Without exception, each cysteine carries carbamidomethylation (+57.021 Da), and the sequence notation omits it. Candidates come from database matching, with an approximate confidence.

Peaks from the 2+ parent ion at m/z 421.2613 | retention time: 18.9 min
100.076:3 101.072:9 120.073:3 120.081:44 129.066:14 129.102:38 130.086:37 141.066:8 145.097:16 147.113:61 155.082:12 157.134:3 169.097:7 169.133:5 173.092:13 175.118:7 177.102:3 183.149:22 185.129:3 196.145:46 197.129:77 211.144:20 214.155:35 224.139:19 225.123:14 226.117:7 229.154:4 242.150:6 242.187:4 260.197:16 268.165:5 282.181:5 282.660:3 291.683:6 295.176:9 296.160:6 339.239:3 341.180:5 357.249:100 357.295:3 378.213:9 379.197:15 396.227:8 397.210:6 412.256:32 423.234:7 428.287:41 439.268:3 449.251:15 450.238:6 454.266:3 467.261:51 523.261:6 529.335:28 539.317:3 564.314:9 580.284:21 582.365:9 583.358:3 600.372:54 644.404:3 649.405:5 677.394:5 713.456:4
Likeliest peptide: QLATAPLK [confident, 99%]
Precursor error: +1.4 ppm
Protein: Uncharacterized protein (CHLRE_10g424250v5, A8ICC1)
Location: 51-58
Measured neutral mass: 840.508 Da
Residues the ladder does not order: none
Peak annotations:
- a1, 101.072
- y1-H2O, 129.102
- y1-NH3, 130.086
- int(AT-CO), 145.097
- y1, 147.113
- int(AT-H2O), 155.082
- int(LA-CO), 157.134
- int(AP), 169.097
- int(AT), 173.092
- int(PL-CO), 183.149
- int(LA), 185.129
- int(PL), 211.144
- a2, 214.155
- b2-H2O, 224.139
- b2-NH3, 225.123
- b2, 242.150
- y2-H2O, 242.187
- y2, 260.197
- int(APL), 282.181
- y6-H2O++, 291.683
- b3-H2O, 295.176
- b3-NH3, 296.160
- y3-H2O, 339.239
- int(ATAP), 341.180
- y3, 357.249
- b4-H2O, 396.227
- b4-NH3, 397.210
- parent-H2O++, 412.256
- y4, 428.287
- b5-H2O, 467.261
- y5, 529.335
- b6-H2O, 564.314
- y6-H2O, 582.365
- y6, 600.372
- b7-H2O, 677.394
- y7, 713.456

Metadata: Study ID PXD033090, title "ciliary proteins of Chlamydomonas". Species sampled: Chlamydomonas reinhardtii. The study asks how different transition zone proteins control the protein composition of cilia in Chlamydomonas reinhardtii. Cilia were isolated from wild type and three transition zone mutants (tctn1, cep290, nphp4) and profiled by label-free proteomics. Sample details: strain: 21gr (CC-1690, mt+); genotype: wild type; material: cilia. Digestion: trypsin. The fragmentation method was HCD, and the measurements were made on Q Exactive HF.